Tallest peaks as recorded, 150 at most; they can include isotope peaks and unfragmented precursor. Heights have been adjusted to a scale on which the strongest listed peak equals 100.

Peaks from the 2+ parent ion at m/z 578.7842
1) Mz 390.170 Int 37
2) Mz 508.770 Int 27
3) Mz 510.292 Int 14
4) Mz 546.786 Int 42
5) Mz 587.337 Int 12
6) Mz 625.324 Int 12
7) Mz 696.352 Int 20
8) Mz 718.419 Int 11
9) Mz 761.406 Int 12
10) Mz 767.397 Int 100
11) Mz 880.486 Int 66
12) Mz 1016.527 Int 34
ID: M(+15.99)EIAADSLYK
Estimated confidence: 0.99
Modified residues: oxidation on M1 | Calculated mass: 1155.5482 Da | Precursor error: +4.9 ppm | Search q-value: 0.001 | Observed mass: 1155.554 Da | Order not fixed by the main ion series: M1-E2, S7-K10
Annotation:
- y7, 767.397
- y8, 880.486
- prec-CH4SO²⁺, 546.786
- b3, 390.170
- y6, 696.352
- y4, 510.292
- y5, 625.324

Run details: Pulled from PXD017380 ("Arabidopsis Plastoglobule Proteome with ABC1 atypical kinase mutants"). This one is from Arabidopsis thaliana. Sample conditions: strain: Col-0; time: 2.5 weeks growth; medium: soil, 16 hour photoperiod. Protein digestion was performed with trypsin. Tandem mass spectra were obtained on Q Exactive.